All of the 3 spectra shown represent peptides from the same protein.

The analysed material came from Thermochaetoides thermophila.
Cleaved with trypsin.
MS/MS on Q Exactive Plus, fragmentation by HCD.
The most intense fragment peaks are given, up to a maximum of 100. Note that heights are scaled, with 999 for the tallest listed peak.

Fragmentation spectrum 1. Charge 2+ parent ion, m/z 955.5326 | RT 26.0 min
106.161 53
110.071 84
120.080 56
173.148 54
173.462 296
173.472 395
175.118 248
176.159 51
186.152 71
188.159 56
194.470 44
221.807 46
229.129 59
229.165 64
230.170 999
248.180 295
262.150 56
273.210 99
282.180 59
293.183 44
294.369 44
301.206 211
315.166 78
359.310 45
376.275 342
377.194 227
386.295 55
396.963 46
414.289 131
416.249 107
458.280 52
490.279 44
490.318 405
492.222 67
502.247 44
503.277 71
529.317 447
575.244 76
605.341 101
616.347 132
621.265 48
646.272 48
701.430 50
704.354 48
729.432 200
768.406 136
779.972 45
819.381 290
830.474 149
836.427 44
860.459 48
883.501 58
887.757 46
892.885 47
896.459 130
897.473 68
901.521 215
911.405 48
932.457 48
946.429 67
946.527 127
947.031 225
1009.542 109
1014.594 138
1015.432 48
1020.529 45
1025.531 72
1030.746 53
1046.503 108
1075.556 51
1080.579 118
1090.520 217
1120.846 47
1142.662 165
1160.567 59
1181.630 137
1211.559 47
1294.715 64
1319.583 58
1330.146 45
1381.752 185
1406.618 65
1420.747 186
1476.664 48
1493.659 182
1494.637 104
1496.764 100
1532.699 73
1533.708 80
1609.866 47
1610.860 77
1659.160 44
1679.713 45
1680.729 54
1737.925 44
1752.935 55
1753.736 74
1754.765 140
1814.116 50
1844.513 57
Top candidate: [TMT6plex]-AIDSLTALQYDNK[TMT6plex], very high
Annotation: 230.170 cleaved tag | 529.317 b3 | 490.318 y2 | 376.275 y1 | 947.031 p-17^2 | 901.521 b7 | 301.206 b1 | 729.432 b5 | 1420.747 b11 | 1381.752 y10 | 1142.662 b9 | 830.474 b6 | 1014.594 b8 | 1181.630 y8 | 768.406 y4 | 616.347 b4 | 414.289 b2 | 896.459 y5 | 946.527 p-18^2 | 1080.579 y7 | 1009.542 y6 | 605.341 y3 | 1496.764 y11 | 273.210 a1 | 1610.860 y12 13C | 1294.715 y9 | 883.501 b7-18 | 386.295 a2 | 1609.866 y12

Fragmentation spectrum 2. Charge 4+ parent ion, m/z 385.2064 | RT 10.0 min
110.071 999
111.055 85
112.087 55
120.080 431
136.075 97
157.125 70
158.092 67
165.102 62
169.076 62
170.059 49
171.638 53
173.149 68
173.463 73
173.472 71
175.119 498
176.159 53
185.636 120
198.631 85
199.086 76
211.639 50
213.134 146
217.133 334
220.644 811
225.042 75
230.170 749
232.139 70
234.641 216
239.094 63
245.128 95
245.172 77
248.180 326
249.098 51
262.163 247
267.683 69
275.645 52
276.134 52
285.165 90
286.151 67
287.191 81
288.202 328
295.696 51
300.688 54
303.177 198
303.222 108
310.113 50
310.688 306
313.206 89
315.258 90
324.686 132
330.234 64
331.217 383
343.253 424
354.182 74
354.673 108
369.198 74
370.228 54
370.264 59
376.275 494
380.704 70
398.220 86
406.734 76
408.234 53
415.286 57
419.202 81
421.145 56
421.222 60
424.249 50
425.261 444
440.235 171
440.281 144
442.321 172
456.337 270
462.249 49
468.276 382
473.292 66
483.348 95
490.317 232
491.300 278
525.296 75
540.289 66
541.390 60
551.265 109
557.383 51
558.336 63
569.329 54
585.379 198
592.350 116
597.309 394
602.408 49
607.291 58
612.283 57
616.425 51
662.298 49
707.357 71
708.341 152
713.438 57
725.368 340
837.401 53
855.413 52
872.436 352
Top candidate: [TMT6plex]-THTPFQGDHLR, very high
Annotation: 110.071 imm. H | 230.170 cleaved tag | 175.119 y1 | 425.261 y3 | 120.080 imm. F | 597.309 y5 | 331.217 b1 | 468.276 b2 | 872.436 y7 | 725.368 y6 | 217.133 internal PF-28 | 288.202 y2 | 234.641 b2^2 | 708.341 y6-17 | 213.134 y3^2 | 440.281 a2 | 324.686 b4-18^2 | 303.222 a1 | 354.673 y6-17^2 | 245.128 internal PF | 285.165 b3^2 | 398.220 b5-18^2 | 354.182 y6-18^2 | 707.357 y6-18 | 380.704 p-18^4 | 158.092 y1-17 | 540.289 y4 | 112.087 imm. R-17 | 569.329 b3 | 408.234 y3-17 | 276.134 internal FQ | 855.413 y7-17 | 310.113 internal GDH | 462.249 b6-18^2

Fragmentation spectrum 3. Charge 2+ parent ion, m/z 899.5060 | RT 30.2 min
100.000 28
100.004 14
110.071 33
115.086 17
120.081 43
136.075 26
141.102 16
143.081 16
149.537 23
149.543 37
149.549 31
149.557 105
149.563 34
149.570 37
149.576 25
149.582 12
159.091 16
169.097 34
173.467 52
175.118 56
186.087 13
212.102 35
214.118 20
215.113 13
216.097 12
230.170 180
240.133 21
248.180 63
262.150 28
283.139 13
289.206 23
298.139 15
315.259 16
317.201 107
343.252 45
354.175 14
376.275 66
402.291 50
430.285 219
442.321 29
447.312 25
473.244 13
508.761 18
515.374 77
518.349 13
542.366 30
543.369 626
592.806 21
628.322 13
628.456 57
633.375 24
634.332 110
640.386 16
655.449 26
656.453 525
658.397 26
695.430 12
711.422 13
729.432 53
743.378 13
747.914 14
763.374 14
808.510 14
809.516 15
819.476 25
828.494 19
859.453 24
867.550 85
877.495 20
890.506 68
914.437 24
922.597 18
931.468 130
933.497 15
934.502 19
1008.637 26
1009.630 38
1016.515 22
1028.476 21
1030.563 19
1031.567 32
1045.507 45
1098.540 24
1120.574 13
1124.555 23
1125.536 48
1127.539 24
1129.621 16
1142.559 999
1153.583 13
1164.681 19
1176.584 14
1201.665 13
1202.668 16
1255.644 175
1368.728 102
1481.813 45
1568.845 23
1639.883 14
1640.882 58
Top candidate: [TMT6plex]-SLLIPNPAEGMTLGR, very high
Annotation: 1142.559 y11 | 543.369 b3 | 656.453 b4 | 430.285 b2 | 230.170 cleaved tag | 1255.644 y12 | 931.468 y9 | 634.332 y6 | 317.201 b1 | 1368.728 y13 | 867.550 b6 | 515.374 a3 | 890.506 p-18^2 | 628.456 a4 | 175.118 y1 | 402.291 a2 | 1125.536 y11-17 | 1481.813 y14 | 1045.507 y10 | 212.102 internal PN | 169.097 internal PA | 914.437 y9-17 | 289.206 a1 | 1124.555 y11-18 | 1028.476 y10-17 | 1164.681 b9 | 141.102 internal PA-28 | 298.139 internal PAE | 763.374 y7 | 628.322 y12^2 | 215.113 y2-17 | 283.139 internal NPA

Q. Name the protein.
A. chitin synthase (CTHT_0030060, G0S3N8, Chaetomium thermophilum).